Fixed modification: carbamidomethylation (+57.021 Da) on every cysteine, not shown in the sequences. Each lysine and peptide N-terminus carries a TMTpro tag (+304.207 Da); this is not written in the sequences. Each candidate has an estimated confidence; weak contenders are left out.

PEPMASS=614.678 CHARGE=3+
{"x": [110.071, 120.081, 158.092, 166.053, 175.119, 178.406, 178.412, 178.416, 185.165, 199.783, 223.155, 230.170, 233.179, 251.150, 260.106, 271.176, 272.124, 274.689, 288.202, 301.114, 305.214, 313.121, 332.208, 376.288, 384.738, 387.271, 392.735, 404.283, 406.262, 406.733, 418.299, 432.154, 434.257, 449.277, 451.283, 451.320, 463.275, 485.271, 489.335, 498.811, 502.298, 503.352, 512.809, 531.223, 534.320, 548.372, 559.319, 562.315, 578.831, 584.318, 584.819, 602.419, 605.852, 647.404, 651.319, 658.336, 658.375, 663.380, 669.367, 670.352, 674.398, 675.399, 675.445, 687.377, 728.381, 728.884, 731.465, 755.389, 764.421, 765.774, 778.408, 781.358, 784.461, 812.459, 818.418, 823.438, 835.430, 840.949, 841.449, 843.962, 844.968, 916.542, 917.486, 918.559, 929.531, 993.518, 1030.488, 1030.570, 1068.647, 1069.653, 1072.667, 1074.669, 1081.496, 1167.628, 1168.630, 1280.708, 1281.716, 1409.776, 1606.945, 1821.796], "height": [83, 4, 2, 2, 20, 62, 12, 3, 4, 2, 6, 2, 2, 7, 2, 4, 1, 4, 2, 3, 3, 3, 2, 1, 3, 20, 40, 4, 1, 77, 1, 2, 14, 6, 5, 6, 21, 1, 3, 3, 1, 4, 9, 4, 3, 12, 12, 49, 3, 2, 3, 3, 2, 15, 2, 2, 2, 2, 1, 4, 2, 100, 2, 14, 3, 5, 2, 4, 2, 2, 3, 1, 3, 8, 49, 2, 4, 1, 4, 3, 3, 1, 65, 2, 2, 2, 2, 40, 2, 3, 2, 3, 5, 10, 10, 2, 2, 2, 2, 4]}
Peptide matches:
1) EQLHLVMQGDVIR: confident
PTMs: only the fixed ones | Molecular formula: C74[13C]7H137N21[15N]2O23S | Matched intensity: 71% | Bond coverage: 12 of 12 | Protein match: Myb-binding protein 1A (MYBBP1A, Q9BQG0) | Order not shown by the fragments: none
Peak labels: 110.07 H immonium; 158.09 y1-NH3; 175.12 y1; 223.16 internal LH-CO; 251.15 internal LH; 260.11 internal MQ; 271.18 y2-NH3; 272.12 internal GDV; 288.20 y2; 301.11 internal QGD; 305.21 cleaved tag; 387.27 y3; 406.26 a1; 406.73 b4++; 432.15 internal MQGD; 434.26 b1; 463.28 b5++; 485.27 y4-NH3; 502.30 y4; 512.81 b6++; 534.32 a2; 559.32 y5; 562.32 b2; 584.32 y10++; 584.82 y10++ M+1; 647.40 a3; 658.38 b3-NH3; 669.37 y6-H2O; 670.35 y6-NH3; 675.40 b3; 687.38 y6; 728.38 b10++; 728.88 b10++ M+1; 784.46 a4; 812.46 b4; 818.42 y7; 917.49 y8; 1030.57 y9; 1167.63 y10; 1168.63 y10 M+1; 1280.71 y11; 1281.72 y11 M+1

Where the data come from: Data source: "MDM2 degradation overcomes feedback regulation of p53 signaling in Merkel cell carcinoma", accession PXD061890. The sample was prepared from Homo sapiens. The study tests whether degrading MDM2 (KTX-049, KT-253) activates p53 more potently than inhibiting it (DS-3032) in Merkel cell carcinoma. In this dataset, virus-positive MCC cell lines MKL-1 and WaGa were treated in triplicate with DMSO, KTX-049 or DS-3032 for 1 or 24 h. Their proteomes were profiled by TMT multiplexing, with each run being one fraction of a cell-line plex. The sample was digested using trypsin. Peptides were fragmented with HCD and the spectra were recorded on Orbitrap Fusion Lumos.